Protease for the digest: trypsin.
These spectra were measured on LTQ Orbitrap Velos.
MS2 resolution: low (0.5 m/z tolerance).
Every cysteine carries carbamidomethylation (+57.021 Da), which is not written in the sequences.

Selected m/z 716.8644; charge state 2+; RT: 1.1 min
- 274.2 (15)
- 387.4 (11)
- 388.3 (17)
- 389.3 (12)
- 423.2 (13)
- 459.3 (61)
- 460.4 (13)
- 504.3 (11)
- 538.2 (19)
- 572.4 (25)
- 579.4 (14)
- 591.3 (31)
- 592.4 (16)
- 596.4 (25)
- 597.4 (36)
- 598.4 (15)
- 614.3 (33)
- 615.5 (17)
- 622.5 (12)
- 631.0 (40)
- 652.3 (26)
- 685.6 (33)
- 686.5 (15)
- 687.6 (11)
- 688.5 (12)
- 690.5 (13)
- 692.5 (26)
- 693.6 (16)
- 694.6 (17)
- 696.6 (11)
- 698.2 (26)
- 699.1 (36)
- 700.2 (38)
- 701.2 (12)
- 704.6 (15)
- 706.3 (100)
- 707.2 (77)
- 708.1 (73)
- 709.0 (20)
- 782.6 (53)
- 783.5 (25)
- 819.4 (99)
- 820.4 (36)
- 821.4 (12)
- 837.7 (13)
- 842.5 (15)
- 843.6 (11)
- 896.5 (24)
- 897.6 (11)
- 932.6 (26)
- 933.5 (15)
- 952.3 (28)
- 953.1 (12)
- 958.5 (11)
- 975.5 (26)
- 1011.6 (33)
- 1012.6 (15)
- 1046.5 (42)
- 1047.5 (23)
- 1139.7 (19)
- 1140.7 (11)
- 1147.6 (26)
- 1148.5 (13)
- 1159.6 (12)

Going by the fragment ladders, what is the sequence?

The precursor appears at m/z 716.8644 with charge 2+; its neutral mass is 1431.714 Da.

y series read C-terminus first; origin at water plus a proton (19.018):
y2 274.2: +255.2 = a mass that would fit R + V
y3 389.3: +115.1 = D
y4 504.3: +115.0 = D
y5 591.3: +87.0 = S
y6 706.3: +115.0 = D
y7 819.4: +113.1 = L/I
y8 932.6: +113.2 = L/I
y9 1046.5: +113.9 = N
y10 1147.6: +101.1 = T
Mass difference, last y ion to MH+: 285.1 = a mass that would fit E + R, or V + W

From a start of one proton (1.007), the b ions read from the N-terminal end:
b? 387.4: +386.4 = a gap, left open
b? 614.3: +226.9 = a mass that would fit A + R, or K/Q + V, or L/I + N
b? 842.5: +228.2 = a mass that would fit D + L/I, or E + V, or M + P, or N + N
b? 1159.6: +317.1 = a mass that would fit M + W
How far from the last b ion to MH+ minus water? 255.1 = a mass that would fit R + V

So far the sequence reads (285.1 Da)TNLLDSDD(255.2 Da), with masses in place of the unread parts. L = Leu or Ile.

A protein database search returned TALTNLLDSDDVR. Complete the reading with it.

285.1 Da is TAL, whose residues add up to 285.169.
255.2 Da is VR, whose residues add up to 255.170.
Total: 1431.721 Da calculated, 1431.714 Da from the precursor.

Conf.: 99%
Labelled peaks: [(274.2, "y2"), (387.4, "b4"), (389.3, "y3"), (504.3, "y4"), (591.3, "y5"), (592.4, "y5 isotope"), (596.4, "b6-18"), (597.4, "b6-17"), (598.4, "b6-17 isotope"), (614.3, "b6"), (615.5, "b6 isotope"), (631.0, "y11^2+"), (706.3, "y6"), (819.4, "y7"), (820.4, "y7 isotope"), (842.5, "b8"), (843.6, "b8 isotope"), (932.6, "y8"), (933.5, "y8 isotope"), (1046.5, "y9"), (1047.5, "y9 isotope"), (1147.6, "y10"), (1148.5, "y10 isotope"), (1159.6, "b11")]